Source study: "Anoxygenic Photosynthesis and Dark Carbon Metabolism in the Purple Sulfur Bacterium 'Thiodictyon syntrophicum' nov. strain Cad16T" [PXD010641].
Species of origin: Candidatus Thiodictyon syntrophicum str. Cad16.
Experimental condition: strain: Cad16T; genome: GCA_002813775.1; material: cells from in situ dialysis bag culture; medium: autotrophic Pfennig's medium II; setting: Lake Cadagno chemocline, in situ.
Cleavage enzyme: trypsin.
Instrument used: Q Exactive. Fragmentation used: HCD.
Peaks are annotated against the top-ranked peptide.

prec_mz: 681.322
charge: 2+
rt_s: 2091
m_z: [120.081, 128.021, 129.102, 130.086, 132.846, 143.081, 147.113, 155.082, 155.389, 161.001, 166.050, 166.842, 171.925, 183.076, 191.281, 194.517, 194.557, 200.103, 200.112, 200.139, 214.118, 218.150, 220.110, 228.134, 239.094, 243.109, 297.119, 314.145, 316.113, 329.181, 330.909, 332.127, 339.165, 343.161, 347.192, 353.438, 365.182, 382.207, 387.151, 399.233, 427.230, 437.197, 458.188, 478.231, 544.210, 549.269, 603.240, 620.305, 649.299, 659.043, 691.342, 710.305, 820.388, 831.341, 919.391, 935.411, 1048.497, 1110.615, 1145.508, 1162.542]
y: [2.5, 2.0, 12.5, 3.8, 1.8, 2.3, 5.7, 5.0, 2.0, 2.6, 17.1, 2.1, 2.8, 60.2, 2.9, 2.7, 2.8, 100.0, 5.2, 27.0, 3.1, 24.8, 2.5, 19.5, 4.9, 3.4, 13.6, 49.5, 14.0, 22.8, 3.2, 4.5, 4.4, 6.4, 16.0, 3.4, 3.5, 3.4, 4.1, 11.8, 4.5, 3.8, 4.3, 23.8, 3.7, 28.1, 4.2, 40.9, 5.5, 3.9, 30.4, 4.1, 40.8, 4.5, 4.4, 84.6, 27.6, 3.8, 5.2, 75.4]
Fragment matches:
200.103  b2+
935.411  y9+
1162.542  y11+
183.076  b2-NH3+
314.145  b3+
620.305  y6+
820.388  y8+
691.342  y7+
549.269  y5+
1048.497  y10+
200.139  y2-H2O+
218.150  y2+
478.231  y4+
329.181  y3-H2O+
228.134  int NL
347.192  y3+
316.113  int DEA
297.119  b3-NH3+
129.102  y1-H2O+
399.233  a4+
343.161  int NLD
147.113  y1+
1145.508  y11-NH3+
427.230  b4+
332.127  int AME
387.151  int DEAA
130.086  y1-NH3+
243.109  int QN
214.118  int AAA
143.081  int AA
Top hit: AQNLDEAAAMEAK
Probability: 99%
Theoretical neutral mass: 1360.6293 Da
Explained intensity: 87%
Bond coverage: 11 of 12
Species: Candidatus Thiodictyon
Neutral mass: 1360.629 Da
Order taken from the database: A1-Q2